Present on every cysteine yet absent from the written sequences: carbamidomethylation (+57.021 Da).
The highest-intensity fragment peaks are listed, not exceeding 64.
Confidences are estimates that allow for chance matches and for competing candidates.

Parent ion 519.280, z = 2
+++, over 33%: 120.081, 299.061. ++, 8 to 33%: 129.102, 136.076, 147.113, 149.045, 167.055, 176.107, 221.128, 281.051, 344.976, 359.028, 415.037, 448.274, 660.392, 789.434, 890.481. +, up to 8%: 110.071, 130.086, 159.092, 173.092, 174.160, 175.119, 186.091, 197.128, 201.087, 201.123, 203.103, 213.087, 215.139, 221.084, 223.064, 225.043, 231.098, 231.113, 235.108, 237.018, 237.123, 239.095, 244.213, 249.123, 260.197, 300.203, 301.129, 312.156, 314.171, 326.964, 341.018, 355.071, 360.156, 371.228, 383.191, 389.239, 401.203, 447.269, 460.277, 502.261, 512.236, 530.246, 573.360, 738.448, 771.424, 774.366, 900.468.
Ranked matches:
1. FTESLAEIK	0.99
Modifications: none
Calculated monoisotopic mass: 1036.5441 Da
Bond coverage: 8 of 8
Measured neutral mass: 1036.545 Da
Stretches of unproven order: none
Matched peaks: {"147.113": "y1 +K", "260.197": "y2 +I", "389.239": "y3 +E", "460.277": "y4 +A", "573.360": "y5 +L", "660.392": "y6 +S", "789.434": "y7 +E", "890.481": "y8 +T", "249.123": "b2 +FT", "129.102": "y1-H2O", "130.086": "y1-NH3", "371.228": "y3-H2O", "771.424": "y7-H2O", "231.113": "b2-H2O", "360.156": "b3-H2O", "221.128": "a2", "314.171": "internal LAE", "401.203": "internal ESLA", "120.081": "F immonium"}

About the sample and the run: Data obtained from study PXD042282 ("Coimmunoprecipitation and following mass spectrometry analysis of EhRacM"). This one is from Entamoeba histolytica HM-1:IMSS. The sample: strain: HM-1:IMSS; material: trophozoites; genotype: HA-EhRacM overexpression; treatment: DSP crosslinking; medium: BIS medium; extract: anti-HA co-immunoprecipitation eluate. The sample was digested using trypsin. The instrument was Orbitrap Fusion Lumos.